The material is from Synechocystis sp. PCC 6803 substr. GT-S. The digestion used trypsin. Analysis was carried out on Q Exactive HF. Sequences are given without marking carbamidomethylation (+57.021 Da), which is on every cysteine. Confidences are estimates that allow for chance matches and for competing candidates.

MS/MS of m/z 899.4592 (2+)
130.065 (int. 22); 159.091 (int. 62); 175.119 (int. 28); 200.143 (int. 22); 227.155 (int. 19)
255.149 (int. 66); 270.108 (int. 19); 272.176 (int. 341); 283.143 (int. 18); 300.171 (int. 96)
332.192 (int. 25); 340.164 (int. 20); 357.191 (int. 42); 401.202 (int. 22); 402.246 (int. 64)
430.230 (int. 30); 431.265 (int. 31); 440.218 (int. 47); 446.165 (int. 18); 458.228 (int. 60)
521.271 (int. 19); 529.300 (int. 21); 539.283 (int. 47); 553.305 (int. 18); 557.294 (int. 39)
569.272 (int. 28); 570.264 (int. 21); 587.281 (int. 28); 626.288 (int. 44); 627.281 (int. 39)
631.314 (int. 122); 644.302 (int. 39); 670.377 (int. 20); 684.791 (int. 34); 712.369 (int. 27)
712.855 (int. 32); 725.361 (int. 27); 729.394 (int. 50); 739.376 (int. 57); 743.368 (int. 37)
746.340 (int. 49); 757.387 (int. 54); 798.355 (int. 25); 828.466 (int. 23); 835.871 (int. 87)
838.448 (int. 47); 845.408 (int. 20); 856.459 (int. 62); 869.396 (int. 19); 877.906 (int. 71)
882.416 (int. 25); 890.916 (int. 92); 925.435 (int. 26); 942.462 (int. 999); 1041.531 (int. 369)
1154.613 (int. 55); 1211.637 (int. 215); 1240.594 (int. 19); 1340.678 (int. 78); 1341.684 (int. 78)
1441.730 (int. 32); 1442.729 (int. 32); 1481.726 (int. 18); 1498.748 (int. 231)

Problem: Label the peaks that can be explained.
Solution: y1 = 175.119; y3 = 402.246; y5 = 631.314; y6 = 746.340; y7 = 845.408; y8 = 942.462; y9 = 1041.531; y9++ = 521.271; y10 = 1154.613; y11 = 1211.637; y12 = 1340.678; y13 = 1441.730; y14 = 1498.748; b2 = 300.171; b3 = 357.191; b5 = 587.281; b6 = 644.302; b7 = 757.387; b8 = 856.459; y8-NH3 = 925.435; y13-NH3++ = 712.855; y14-NH3 = 1481.726; b5-H2O = 569.272; b6-H2O = 626.288; b7-H2O = 739.376; b8-H2O = 838.448; a2 = 272.176; a7 = 729.394; a8 = 828.466; internal IGTE = 401.202; immonium W = 159.091; y12 isotope = 1341.684; y13 isotope = 1442.729

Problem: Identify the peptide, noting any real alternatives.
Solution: WIGTEGIVPVDNDNLR
Confidence: 0.99

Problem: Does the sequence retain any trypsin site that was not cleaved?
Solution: No missed sites.

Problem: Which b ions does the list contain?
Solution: b2, b3, b5, b6, b7 and b8.

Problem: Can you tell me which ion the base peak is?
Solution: The ion y8 gives the peak at m/z 942.462; it corresponds to the last 8 residues (PVDNDNLR), charge 1+.